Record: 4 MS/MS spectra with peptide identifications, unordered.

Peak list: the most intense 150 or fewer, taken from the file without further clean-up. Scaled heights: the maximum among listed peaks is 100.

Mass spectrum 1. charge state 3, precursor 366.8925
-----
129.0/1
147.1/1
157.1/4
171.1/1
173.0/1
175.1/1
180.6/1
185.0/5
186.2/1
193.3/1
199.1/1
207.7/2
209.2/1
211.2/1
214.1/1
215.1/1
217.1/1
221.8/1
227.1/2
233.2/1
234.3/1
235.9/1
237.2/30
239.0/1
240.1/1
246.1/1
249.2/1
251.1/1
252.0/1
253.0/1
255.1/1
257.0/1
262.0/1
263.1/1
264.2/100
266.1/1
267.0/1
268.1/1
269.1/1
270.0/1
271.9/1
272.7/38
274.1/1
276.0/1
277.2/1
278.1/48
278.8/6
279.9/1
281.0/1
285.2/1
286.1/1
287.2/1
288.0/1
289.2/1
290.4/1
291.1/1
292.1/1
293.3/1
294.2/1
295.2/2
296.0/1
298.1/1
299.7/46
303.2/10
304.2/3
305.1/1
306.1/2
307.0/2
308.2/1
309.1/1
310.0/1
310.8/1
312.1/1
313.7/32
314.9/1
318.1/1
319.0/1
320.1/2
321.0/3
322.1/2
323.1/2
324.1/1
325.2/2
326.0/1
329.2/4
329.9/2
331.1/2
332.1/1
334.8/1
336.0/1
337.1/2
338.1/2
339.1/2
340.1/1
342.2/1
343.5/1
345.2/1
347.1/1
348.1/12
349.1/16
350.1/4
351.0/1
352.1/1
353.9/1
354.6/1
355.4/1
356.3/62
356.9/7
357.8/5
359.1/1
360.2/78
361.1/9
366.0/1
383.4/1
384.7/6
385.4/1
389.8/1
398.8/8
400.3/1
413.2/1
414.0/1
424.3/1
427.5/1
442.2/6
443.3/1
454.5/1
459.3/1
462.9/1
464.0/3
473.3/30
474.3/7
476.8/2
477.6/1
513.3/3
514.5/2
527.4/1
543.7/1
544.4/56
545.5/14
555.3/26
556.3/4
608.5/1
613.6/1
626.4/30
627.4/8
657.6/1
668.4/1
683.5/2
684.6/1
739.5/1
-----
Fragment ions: 237.2 y5 2+, 272.7 y6 2+, 278.1 b5 2+, 303.2 y3, 313.7 b6 2+, 348.1 y10 3+, 360.2 y4, 361.1 y4 M+1, 398.8 b8 2+, 442.2 b4, 443.3 b4 M+1, 464.0 y9 2+, 473.3 y5, 474.3 y5 M+1, 544.4 y6, 545.5 y6 M+1, 555.3 b5, 556.3 b5 M+1, 626.4 b6, 627.4 b6 M+1
Leading candidate: GDRLIAIGGVK
Certainty: very high
Also possible: none

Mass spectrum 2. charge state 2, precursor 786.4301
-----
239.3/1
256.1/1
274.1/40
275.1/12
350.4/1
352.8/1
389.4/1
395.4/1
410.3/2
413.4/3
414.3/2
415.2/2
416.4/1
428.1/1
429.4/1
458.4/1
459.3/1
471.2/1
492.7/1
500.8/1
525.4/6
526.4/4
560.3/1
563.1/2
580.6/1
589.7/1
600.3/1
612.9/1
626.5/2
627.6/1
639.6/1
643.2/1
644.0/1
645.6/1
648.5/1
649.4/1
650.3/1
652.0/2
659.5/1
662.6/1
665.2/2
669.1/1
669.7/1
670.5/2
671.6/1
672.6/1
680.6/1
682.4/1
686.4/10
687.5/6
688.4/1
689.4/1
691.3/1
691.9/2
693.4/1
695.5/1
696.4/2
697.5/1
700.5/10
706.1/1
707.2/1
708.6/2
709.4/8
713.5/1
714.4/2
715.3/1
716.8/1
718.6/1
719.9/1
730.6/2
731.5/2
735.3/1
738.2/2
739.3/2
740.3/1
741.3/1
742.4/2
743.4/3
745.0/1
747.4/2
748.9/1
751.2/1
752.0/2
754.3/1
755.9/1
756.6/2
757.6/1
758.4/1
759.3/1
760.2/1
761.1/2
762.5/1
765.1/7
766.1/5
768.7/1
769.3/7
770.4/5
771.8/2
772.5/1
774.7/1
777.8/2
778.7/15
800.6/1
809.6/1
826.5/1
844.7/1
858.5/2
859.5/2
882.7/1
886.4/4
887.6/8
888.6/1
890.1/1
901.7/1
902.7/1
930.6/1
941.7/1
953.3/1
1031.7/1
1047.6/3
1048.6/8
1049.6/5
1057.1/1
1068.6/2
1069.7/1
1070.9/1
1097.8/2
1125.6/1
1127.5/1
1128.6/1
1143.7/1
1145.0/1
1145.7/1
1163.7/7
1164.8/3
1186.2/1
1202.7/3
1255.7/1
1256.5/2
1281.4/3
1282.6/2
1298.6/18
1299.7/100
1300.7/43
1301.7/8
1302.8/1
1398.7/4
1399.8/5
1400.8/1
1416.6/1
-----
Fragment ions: 274.1 y2, 525.4 b5, 686.4 y6, 886.4 b8, 1047.6 y9, 1298.6 b12, 1398.7 y12-NH3
Leading candidate: GVPRDFTLPISDVR
Certainty: high
Also possible: none

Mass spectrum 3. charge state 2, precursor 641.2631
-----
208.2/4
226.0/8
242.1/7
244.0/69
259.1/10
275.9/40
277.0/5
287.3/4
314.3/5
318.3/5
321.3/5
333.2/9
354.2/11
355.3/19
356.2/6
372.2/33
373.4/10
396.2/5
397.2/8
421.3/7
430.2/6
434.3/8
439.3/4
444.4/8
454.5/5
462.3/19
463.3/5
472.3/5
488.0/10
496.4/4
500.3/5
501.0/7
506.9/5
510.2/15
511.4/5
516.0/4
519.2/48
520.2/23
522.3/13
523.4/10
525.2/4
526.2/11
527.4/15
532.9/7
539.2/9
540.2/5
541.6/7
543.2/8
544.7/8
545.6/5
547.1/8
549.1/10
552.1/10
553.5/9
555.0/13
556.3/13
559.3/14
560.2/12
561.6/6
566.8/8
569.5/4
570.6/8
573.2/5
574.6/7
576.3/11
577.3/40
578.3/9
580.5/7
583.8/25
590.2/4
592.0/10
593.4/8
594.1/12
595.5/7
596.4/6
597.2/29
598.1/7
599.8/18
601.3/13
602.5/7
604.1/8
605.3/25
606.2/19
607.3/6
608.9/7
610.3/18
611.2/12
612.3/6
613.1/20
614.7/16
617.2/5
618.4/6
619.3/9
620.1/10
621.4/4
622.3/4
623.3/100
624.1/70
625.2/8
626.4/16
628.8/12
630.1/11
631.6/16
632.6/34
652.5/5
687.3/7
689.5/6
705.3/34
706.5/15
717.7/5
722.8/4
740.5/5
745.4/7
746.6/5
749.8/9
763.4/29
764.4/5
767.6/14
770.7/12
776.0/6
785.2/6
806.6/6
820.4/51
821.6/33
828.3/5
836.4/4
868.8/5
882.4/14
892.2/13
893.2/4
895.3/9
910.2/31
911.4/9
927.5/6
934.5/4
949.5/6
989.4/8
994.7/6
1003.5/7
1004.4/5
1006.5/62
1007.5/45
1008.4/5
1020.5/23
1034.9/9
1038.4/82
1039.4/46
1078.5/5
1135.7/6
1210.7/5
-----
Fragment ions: 244.0 y2, 275.9 b2, 333.2 b3, 354.2 y3-H2O, 372.2 y3, 462.3 b4, 463.3 b4 M+1, 519.2 y4, 577.3 b5, 578.3 b5 M+1, 583.8 y9 2+, 632.6 p-H2O 2+, 705.3 y5, 706.5 y5 M+1, 763.4 b6, 764.4 b6 M+1, 820.4 y6, 821.6 y6 M+1, 910.2 b7, 911.4 b7 M+1, 949.5 y7, 989.4 y8-NH3, 1006.5 y8, 1007.5 y8 M+1, 1038.4 b8, 1039.4 b8 M+1
Leading candidate: DC(cam)GEDWFQPK
Certainty: very high
Also possible: none

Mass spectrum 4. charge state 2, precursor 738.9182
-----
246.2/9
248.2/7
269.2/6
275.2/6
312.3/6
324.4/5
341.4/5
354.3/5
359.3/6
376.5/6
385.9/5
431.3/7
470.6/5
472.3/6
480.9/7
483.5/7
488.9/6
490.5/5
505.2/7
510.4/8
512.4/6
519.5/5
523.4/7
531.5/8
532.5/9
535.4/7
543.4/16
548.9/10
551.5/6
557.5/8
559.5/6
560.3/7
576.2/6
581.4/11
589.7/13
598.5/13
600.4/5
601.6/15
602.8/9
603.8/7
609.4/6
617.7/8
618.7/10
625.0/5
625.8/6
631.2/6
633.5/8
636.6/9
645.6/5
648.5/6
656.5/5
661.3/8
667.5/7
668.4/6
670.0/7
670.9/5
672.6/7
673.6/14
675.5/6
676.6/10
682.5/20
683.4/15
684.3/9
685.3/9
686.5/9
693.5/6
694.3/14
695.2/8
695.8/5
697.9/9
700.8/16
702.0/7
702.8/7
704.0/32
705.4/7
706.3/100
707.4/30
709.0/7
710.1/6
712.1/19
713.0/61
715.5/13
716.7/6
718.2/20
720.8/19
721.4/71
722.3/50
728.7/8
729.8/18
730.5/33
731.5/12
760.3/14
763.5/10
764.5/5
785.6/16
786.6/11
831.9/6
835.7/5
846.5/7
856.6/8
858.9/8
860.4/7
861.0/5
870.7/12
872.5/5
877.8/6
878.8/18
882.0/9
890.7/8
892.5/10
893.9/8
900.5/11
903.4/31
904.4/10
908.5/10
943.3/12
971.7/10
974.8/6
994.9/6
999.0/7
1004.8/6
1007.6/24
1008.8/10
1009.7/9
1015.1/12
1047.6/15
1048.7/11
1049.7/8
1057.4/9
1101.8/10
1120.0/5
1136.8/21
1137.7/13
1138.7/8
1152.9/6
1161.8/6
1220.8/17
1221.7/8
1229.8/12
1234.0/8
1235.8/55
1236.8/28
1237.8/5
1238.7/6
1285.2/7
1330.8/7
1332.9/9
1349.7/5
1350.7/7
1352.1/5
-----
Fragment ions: 248.2 y2, 324.4 b3-NH3, 341.4 b3, 359.3 y3-NH3, 472.3 y4-NH3, 600.4 b5-NH3, 618.7 y10 2+, 682.5 y11 2+, 1007.6 y8, 1008.8 y8 M+1, 1101.8 b9, 1136.8 y9, 1137.7 y9 M+1, 1229.8 b10, 1235.8 y10, 1236.8 y10 M+1, 1330.8 b11
Leading candidate: IKVEFEELLQTK
Certainty: very high
Also possible: none

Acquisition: The sample under study is from Mus musculus. Proteins were proteolysed with trypsin. Spectra from LTQ Orbitrap. Expect fragment mass errors of up to 0.5 m/z.